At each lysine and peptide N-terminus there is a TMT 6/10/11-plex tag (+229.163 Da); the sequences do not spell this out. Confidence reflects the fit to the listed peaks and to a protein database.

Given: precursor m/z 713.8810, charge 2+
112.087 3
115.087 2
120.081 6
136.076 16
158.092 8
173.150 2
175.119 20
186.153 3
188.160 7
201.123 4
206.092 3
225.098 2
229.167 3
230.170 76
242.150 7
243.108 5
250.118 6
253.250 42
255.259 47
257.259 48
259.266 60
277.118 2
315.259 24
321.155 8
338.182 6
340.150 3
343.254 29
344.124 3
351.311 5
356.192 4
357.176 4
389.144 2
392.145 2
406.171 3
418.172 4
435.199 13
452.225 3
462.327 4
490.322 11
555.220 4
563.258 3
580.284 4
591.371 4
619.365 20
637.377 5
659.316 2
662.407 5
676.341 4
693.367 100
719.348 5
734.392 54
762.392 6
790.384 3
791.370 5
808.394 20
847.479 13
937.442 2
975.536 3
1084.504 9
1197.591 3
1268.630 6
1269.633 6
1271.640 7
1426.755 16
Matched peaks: {"175.119": "y1", "338.182": "y2", "452.225": "y3", "580.284": "y4", "693.367": "y5", "808.394": "y6", "937.442": "y7", "1084.504": "y8", "343.254": "b1", "490.322": "b2", "619.365": "b3", "734.392": "b4", "847.479": "b5", "975.536": "b6", "158.092": "y1-NH3", "321.155": "y2-NH3", "435.199": "y3-NH3", "563.258": "y4-NH3", "676.341": "y5-NH3", "791.370": "y6-NH3", "315.259": "a1", "462.327": "a2", "591.371": "a3", "1426.755": "p", "242.150": "internal LQ", "243.108": "internal QN", "277.118": "internal FE", "356.192": "internal LQN", "357.176": "internal N(+0.98)LQ", "392.145": "internal FEN(+0.98)", "406.171": "internal QNY", "112.087": "imm. R-NH3", "120.081": "imm. F", "136.076": "imm. Y", "230.170": "tag ion"}
Peptide: IFEN(+0.98)LQNYR
Match confidence: possible, 50%
Next best: LFEN(+0.98)LQNYR, possible, 50%
The I/L forms fit the peaks equally well.

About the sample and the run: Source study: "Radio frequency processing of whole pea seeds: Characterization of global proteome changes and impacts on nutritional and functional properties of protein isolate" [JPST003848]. Species sampled: Lathyrus oleraceus subsp. oleraceus. Enzyme: trypsin. The instrument was Q Exactive.